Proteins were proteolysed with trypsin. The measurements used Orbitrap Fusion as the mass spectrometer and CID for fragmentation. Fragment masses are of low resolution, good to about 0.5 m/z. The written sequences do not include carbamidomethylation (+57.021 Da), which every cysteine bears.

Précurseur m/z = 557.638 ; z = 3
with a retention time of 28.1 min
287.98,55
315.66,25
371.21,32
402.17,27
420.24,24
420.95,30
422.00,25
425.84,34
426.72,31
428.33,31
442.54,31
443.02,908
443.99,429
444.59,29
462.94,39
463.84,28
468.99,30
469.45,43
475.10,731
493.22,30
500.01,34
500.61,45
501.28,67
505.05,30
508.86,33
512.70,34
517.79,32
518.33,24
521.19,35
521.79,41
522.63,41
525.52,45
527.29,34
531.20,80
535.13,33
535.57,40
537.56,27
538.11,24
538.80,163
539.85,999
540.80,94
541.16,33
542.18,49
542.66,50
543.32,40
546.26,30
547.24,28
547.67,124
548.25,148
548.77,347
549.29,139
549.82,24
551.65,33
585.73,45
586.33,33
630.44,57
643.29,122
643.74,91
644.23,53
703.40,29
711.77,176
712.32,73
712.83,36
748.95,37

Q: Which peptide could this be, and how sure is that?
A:
- TFHDLNGKQVEVKR (prob. 0.99)

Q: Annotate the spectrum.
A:
y12^3 475.10
b4 501.28
y5 630.44
y11^2 643.29
y12^2 711.77

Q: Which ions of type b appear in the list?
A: b4.

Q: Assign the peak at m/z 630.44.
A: The peak at m/z 630.44 belongs to y5, i.e. the last 5 residues (VEVKR), charge 1+.